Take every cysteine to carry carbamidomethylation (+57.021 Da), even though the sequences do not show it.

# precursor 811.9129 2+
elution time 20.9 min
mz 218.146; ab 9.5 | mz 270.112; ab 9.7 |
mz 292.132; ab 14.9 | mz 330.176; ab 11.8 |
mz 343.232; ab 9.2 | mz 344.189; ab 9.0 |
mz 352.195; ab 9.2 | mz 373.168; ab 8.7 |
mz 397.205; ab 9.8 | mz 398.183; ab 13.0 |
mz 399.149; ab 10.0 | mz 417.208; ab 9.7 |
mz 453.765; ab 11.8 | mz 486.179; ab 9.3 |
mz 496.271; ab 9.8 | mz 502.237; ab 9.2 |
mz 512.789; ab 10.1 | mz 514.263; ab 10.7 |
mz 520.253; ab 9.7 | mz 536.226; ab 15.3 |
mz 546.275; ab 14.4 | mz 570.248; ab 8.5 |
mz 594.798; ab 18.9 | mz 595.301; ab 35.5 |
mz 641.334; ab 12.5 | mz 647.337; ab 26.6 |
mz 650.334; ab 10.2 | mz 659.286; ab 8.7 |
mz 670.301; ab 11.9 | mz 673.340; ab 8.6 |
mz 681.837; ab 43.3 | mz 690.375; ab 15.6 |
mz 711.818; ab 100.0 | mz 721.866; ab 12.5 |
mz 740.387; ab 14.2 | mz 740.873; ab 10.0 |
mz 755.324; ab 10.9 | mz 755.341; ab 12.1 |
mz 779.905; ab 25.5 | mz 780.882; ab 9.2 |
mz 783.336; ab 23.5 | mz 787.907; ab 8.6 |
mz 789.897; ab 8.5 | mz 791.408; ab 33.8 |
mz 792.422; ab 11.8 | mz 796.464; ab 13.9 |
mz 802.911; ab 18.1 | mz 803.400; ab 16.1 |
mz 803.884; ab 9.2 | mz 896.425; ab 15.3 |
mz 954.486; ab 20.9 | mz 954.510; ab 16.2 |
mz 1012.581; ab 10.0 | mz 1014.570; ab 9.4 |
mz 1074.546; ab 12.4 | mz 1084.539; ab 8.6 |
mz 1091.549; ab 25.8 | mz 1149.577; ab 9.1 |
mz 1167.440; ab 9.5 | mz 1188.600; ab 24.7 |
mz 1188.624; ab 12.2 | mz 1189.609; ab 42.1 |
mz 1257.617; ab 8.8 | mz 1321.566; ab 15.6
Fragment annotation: 330.176 b3-H2O+ | 398.183 internal PHY | 417.208 b4-H2O+ | 514.263 b5-H2O+ | 546.275 y9++ | 594.798 y10++ | 673.340 y6-NH3+ | 681.837 y12++ | 690.375 y6+ | 802.911 prec-H2O++ | 803.400 prec-NH3++ | 954.486 y8+ | 1091.549 y9+ | 1188.600 y10+ | 1257.617 y11-H2O+
Interpretation: FLSSPHYTTLTEAR - probable
Theoretical neutral mass: 1621.8100 Da
Mass error: +0.8 ppm
Explained intensity: 26%
Cleavages seen: 5 of 13
Protein match: Alpha-mannosidase 2 (Man2a1, P27046)
Precursor neutral mass: 1621.811 Da
Stretches of unproven order: F1-L2, Y7-T8, T9-R14

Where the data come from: Derived from Mus musculus. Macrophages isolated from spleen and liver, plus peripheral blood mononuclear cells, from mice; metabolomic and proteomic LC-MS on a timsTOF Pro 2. Sample details: material: spleen macrophages; health: beta-thalassemia; genotype: Hbbth3/+ (heterozygous beta1/beta2 globin deletion). The protein sample was treated with trypsin for digestion. The mass spectrometer used for acquisition was timsTOF Pro 2.